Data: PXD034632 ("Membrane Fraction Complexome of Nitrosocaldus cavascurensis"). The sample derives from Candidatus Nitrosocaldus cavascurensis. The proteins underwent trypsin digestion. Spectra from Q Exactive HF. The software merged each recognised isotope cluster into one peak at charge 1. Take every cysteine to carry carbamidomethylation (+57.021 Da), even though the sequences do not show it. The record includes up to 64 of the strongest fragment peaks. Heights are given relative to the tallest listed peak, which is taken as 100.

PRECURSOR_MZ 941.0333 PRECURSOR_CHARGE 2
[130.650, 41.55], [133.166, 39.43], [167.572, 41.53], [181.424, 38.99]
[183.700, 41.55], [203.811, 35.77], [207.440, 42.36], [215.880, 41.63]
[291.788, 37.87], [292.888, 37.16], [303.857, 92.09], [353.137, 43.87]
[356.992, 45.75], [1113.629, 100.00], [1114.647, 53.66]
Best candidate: EGALNIAVPLEFNLKPR
Estimated probability: 0.60
Also possible: something unlisted - 0.40
Fragment annotation: 1113.629: y9